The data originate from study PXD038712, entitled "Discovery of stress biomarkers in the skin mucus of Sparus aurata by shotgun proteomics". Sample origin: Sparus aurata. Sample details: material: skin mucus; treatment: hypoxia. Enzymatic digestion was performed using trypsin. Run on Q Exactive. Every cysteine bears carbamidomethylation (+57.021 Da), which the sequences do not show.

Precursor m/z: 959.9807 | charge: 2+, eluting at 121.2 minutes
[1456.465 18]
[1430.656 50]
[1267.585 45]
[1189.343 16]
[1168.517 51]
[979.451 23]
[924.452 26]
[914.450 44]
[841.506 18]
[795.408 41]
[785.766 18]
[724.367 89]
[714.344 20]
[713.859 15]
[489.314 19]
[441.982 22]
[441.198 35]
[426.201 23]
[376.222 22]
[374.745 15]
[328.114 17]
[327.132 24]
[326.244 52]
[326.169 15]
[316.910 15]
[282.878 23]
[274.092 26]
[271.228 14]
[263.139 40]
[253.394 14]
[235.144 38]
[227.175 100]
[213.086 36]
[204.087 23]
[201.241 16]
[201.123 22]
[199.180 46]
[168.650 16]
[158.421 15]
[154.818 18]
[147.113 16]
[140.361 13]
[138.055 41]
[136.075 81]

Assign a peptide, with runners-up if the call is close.
ILVYYVDEEAPTFTMK
Estimated probability: 99%
Competing matches: n/a

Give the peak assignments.
imm. Y 136.08
y(1) 147.11
a(2) 199.18
b(2) 227.18
internal VY-CO 235.14
internal VY 263.14
b(3) 326.24
internal YY 327.13
internal LVY 376.22
internal VYY 426.20
b(4) 489.31
y(6) 724.37
y(7) 795.41
y(8) 924.45
y(10) 1168.52
y(11) 1267.59
y(12) 1430.66